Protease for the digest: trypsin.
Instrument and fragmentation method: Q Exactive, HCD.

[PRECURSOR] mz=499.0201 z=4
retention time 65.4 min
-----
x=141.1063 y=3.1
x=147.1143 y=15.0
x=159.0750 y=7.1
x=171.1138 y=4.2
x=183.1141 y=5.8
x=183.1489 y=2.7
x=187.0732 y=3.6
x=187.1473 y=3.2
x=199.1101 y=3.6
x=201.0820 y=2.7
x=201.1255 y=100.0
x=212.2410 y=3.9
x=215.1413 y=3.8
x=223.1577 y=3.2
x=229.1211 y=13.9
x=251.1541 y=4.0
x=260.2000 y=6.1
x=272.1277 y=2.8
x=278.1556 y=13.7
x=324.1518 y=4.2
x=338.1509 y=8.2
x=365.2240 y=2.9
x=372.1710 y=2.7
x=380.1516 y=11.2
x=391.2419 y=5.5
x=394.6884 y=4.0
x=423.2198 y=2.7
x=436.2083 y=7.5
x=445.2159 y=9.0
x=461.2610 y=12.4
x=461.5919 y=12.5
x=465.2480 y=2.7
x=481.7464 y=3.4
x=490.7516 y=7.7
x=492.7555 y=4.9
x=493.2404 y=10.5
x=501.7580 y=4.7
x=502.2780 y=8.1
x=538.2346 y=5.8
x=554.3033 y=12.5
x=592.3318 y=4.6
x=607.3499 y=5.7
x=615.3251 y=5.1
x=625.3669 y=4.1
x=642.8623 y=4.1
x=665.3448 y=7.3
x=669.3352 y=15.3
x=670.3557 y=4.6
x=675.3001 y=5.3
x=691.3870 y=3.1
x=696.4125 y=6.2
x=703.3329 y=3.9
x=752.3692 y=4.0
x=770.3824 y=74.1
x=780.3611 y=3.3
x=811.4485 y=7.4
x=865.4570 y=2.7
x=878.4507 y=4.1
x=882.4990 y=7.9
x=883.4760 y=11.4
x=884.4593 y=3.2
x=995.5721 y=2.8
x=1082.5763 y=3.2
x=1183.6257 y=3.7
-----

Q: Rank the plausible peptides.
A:
#1 HIDGDHLTLLNVYHAFK - 99%

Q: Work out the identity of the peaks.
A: y1 (147.1143); y3++ (183.1141); a2 (223.1577); b2 (251.1541); b6++ (338.1509); y3 (365.2240); b7++ (394.6884); b8-H2O++ (436.2083); b8++ (445.2159); b9-H2O++ (492.7555); b9++ (501.7580); y4 (502.2780); b5 (538.2346); b11++ (615.3251); y5 (665.3448); b6 (675.3001); y7 (878.4507)

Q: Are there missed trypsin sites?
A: No, none.

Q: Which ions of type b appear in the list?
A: b2, b5, b6, b7, b8, b9 and b11.

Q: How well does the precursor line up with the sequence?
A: The expected m/z is 499.0127, making the error +14.8 ppm.

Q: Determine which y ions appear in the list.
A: y1, y3, y4, y5 and y7.